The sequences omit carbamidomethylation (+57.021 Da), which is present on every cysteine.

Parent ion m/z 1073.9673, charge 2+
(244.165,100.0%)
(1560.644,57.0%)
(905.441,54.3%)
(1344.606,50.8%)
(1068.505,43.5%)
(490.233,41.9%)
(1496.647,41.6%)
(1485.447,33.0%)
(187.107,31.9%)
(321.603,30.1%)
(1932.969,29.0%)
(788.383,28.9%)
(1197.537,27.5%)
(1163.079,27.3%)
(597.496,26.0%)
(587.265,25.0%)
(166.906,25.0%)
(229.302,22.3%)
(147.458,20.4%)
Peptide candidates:
  SVASNQSEM(ox)EYSSLQDMPK - probable
Mods: oxidation on M9
Formula: C87H139N23O36S2
Theoretical neutral mass: 2145.9195 Da
Bonds covered: 8 of 18
Organism: Mus musculus
Precursor neutral mass: 2145.920 Da
Identified fragments:
244.165	y(2)
490.233	y(4)
905.441	y(8)
1068.505	y(9)
1197.537	y(10)
1344.606	y(11)
1560.644	y(13)
187.107	b(2)
1496.647	y(13)-64

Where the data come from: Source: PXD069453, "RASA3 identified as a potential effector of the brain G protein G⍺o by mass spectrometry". Taxon: Mus musculus. Experimental condition: material: whole brain lysate immunoprecipitate; treatment: control IgG IP; extract: gel plug in-gel tryptic digest. Protease for the digest: trypsin. These are HCD spectra acquired on Q Exactive Plus.